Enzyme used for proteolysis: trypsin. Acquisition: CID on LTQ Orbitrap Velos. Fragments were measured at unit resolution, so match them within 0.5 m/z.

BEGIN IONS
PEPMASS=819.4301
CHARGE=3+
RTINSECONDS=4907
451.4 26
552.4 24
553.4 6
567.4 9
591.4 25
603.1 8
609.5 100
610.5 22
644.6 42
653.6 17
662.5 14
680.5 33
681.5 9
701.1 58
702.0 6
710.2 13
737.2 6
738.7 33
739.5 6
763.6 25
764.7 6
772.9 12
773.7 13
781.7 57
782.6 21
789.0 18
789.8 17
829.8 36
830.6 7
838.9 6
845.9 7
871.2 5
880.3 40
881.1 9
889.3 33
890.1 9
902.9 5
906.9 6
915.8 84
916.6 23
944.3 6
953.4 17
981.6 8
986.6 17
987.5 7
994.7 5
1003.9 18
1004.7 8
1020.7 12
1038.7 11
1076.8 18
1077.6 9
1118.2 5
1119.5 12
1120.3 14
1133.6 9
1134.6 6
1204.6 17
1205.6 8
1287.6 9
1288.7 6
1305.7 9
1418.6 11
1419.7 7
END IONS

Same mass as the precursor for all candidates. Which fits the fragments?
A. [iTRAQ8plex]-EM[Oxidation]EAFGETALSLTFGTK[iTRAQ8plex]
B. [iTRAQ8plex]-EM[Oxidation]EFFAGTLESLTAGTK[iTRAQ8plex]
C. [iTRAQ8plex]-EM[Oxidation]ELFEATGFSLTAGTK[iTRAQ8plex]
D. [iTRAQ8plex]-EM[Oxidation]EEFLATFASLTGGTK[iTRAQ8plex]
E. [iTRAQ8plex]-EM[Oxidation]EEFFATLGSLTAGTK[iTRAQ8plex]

E; [iTRAQ8plex]-EM[Oxidation]EEFFATLGSLTAGTK[iTRAQ8plex].

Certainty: 99%
Fragment annotation:
451.4 y1
552.4 y2
609.5 y3
680.5 y4
781.7 y5
981.6 y7
1038.7 y8
986.6 b5
1133.6 b6
1204.6 b7
1305.7 b8
1418.6 b9
710.2 b9²⁺
738.7 b10²⁺
889.3 b13²⁺
953.4 b15²⁺
591.4 y3-H2O
763.6 y5-H2O
1020.7 y8-H2O
644.6 b8-H2O²⁺
701.1 b9-H2O²⁺
772.9 b11-H2O²⁺
829.8 b12-H2O²⁺
880.3 b13-H2O²⁺
915.8 b14-H2O²⁺
944.3 b15-H2O²⁺
994.7 b16-H2O²⁺
567.4 y9-H2O²⁺ or b6²⁺
653.6 b8²⁺ or y11-H2O²⁺
662.5 y11²⁺ or y4-H2O
610.5 y3 13C
681.5 y4 13C
764.7 y5-H2O 13C
782.6 y5 13C
987.5 b5 13C
1134.6 b6 13C
1205.6 b7 13C
1419.7 b9 13C